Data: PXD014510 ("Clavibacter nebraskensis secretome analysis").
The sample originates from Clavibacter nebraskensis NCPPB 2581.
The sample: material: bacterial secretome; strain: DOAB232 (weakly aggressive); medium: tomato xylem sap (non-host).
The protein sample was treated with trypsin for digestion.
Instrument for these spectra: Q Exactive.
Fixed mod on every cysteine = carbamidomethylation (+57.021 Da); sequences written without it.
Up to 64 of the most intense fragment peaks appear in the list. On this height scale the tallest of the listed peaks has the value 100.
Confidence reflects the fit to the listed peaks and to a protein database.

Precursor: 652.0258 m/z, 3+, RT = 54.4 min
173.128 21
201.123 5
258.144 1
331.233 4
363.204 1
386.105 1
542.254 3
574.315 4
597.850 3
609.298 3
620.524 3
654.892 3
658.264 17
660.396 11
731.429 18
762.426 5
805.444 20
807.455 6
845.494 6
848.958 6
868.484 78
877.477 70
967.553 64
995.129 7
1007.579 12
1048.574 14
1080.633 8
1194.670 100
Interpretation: SLGSSNTINIVHATVEALK - secure, 99%
Calculated monoisotopic mass: 1953.0531 Da; Share of listed intensity explained: 82%; Cleavages seen: 10 of 18; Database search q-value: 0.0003
Ions assigned: [(173.128, "a2"), (201.123, "b2"), (258.144, "b3"), (331.233, "y3"), (597.850, "y11++"), (660.396, "y6"), (731.429, "y7"), (805.444, "y15++"), (848.958, "y16++"), (868.484, "y8"), (877.477, "y17++"), (967.553, "y9"), (1080.633, "y10"), (1194.670, "y11")]